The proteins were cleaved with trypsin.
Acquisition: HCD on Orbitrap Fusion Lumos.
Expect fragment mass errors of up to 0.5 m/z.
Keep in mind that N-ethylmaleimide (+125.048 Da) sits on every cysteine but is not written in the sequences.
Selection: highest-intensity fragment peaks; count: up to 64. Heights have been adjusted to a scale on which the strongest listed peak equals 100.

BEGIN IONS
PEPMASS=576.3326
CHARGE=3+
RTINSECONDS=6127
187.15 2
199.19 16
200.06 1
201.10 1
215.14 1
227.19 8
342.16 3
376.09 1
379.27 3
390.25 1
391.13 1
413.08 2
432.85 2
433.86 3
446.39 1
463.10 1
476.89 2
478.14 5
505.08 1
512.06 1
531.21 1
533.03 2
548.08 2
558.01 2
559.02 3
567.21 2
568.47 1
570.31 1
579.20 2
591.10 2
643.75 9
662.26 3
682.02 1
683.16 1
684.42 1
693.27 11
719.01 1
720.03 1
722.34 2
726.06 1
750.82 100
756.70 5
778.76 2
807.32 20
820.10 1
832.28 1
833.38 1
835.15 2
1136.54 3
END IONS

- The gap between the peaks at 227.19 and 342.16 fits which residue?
  Here the gap is 114.97, a match for aspartate (D) with its residue mass of 115.03.

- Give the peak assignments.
  478.14 y4, 591.10 y5 +I, 662.26 y6 +A, 579.20 y10++, 643.75 y11++ +E, 693.27 y12++ +V, 750.82 y13++ +D, 807.32 y14++ +L, 227.19 b2 +LL, 342.16 b3 +D, 1136.54 b10, 199.19 a2

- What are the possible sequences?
  1. LLDVERPELAIVFGR (99%)

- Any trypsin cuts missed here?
  None present.

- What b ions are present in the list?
  b2, b3 and b10.